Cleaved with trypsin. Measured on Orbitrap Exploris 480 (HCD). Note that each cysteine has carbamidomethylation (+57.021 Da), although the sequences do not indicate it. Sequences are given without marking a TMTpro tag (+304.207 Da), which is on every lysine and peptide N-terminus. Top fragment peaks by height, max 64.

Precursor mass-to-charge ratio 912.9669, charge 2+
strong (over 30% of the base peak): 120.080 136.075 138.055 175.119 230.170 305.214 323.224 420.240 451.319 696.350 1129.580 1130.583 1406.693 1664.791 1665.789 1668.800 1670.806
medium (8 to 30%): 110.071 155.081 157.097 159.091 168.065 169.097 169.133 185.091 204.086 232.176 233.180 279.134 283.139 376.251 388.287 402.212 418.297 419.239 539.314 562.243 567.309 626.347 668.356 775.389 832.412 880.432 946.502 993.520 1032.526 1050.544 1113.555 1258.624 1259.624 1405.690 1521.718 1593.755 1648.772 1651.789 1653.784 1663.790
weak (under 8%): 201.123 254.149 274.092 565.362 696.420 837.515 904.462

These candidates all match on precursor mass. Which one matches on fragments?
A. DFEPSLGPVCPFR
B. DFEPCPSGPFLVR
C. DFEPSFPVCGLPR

DFEPSLGPVCPFR, listed as A. b and y ions matched: 15 for A, 8 for B and 9 for C.

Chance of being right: 0.99
Explained peaks:
y1	175.12
y3	419.24
y6	775.39
y7	832.41
y9	1032.53
y10	1129.58
y11	1258.62
y12	1405.69
b1	420.24
b2	567.31
b3	696.35
b5	880.43
b6	993.52
b7	1050.54
b10	1406.69
y3-NH3	402.21
y4-NH3	562.24
a2	539.31
a3	668.36
internal GPV	254.15
imm F	120.08
intact tag	305.21
y10 isotope	1130.58
y11 isotope	1259.62